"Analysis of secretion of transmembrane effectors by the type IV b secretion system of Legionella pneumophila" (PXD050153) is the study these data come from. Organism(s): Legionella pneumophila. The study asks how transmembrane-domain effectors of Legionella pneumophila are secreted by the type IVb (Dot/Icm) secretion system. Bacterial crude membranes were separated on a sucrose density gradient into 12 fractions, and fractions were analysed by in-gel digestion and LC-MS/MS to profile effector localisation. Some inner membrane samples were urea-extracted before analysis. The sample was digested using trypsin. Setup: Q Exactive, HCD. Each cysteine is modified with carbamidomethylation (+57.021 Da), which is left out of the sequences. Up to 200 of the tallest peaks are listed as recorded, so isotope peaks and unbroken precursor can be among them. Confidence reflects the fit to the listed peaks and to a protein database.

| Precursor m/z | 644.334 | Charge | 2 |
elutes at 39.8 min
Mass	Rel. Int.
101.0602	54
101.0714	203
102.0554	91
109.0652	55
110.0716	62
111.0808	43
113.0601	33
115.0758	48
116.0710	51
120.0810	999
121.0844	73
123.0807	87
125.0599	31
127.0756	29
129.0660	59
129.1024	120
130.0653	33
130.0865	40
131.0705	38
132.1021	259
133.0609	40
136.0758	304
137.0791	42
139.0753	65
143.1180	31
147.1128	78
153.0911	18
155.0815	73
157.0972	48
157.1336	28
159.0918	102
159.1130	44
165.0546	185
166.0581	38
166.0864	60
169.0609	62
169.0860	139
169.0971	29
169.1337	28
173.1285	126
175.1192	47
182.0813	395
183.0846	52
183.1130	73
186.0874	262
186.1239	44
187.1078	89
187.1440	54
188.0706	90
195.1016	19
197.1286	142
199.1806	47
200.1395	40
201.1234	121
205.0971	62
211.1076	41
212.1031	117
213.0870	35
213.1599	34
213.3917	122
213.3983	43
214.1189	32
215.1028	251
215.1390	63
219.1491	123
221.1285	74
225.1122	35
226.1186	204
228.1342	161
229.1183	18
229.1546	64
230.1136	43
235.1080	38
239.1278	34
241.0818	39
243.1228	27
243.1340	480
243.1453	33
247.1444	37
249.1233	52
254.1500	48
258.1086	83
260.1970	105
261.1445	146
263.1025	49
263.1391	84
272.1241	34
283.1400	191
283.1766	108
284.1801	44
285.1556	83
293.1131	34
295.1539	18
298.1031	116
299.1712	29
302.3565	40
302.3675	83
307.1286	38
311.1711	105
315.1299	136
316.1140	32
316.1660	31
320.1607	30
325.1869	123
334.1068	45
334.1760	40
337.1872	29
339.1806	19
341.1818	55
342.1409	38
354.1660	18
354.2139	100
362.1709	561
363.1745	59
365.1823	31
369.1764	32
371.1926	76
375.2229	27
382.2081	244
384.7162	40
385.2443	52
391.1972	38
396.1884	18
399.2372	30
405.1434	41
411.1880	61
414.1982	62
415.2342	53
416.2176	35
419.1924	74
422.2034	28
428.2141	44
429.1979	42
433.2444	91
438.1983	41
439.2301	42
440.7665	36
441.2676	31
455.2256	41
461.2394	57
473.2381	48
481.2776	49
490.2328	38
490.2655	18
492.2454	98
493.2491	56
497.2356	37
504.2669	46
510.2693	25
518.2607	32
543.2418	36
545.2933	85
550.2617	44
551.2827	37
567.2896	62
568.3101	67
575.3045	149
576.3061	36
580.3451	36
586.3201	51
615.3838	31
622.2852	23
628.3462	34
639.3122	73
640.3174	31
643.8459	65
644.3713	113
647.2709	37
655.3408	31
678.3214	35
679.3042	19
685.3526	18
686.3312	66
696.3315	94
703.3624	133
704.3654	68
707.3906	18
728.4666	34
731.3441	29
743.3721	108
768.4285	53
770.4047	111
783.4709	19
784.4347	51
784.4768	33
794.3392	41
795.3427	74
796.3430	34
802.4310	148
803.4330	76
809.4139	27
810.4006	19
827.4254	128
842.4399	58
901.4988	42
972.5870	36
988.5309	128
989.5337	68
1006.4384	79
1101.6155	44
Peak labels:
132.1021,y1
261.1445,y2
545.2933,y5
770.4047,y7
827.4254,y8
215.1028,b2
362.1709,b3
461.2394,b4
518.2607,b5
743.3721,b7
842.4399,b8
243.1340,y2-H2O
371.1926,y3-H2O
428.2141,y4-H2O
429.1979,y4-NH3
655.3408,y6-H2O
809.4139,y8-H2O
810.4006,y8-NH3
187.1078,a2
334.1760,a3
433.2444,a4
490.2655,a5
254.1500,int VGP
283.1400,int GPQ
285.1556,int QVG
315.1299,int GQE
325.1869,int PQV
382.2081,int VGPQ
414.1982,int VGQE
419.1924,int DFVG
510.2693,int PQVGQ
639.3122,int PQVGQE
101.0714,immonium Q
102.0554,immonium E
120.0810,immonium F
121.0844,immonium F iso1
363.1745,b3 iso1
640.3174,int PQVGQE iso1
Possible identities:
  VDFVGPQVGQEL | 0.99
PTMs: none; Formula: C58H90N14O19; Explained intensity: 35%; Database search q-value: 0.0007; Taxon: Legionella pneumophila; Neutral mass: 1286.653 Da; Peptide ends: one end was not made by the enzyme; Stretches of unproven order: V1-D2, P6-Q7, G9-Q10